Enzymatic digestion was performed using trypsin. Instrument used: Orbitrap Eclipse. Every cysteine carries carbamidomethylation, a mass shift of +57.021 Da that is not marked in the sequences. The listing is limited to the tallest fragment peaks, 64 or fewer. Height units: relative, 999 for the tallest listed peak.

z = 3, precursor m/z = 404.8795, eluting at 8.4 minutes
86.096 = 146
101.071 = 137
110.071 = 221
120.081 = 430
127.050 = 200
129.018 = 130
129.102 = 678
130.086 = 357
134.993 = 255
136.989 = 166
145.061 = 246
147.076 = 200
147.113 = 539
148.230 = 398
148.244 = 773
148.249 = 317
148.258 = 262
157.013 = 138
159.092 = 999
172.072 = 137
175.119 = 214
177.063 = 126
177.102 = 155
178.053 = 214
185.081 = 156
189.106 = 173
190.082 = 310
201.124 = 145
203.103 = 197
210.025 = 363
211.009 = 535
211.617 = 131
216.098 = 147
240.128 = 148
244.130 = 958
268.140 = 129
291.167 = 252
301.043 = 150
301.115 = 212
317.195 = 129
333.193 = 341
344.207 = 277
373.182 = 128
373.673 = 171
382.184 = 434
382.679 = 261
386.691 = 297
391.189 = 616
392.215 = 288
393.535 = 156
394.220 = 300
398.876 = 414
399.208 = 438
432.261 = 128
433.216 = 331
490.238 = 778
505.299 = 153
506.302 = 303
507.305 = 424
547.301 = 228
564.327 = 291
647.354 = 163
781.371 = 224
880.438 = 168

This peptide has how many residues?
10 amino acid residues.

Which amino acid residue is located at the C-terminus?
The residue is lysine (K).

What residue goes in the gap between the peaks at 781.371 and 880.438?
Spacing 99.067 -> valine (V), residue mass 99.068.

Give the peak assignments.
159.092: W immonium | 129.102: y1-H2O | 391.189: b7++ | 147.113: y1 | 399.208: precursor-NH3+++ | 382.184: b7-H2O++ | 398.876: precursor-H2O+++ | 130.086: y1-NH3 | 333.193: y2 | 382.679: b7-NH3++ | 781.371: b7 | 110.071: H immonium | 203.103: b3-NH3++ | 880.438: b8 | 647.354: y5 | 240.128: b4++ | 101.071: a1 | 211.617: b3++ | 268.140: b2-NH3 | 432.261: y3

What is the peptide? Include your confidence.
QRHGSSQVWK
Estimated probability: 99%
Other contenders: none

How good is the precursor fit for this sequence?
Theoretical m/z 404.8793; mass error +0.6 ppm.

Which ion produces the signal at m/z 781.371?
Ion: b7. m/z: 781.371. Corresponds to the first 7 residues (QRHGSSQ), charge 1+.

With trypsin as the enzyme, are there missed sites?
1 left uncut: after R2.

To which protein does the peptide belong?
Filaggrin-2 (FLG2, Q5D862), residues 2336 to 2345.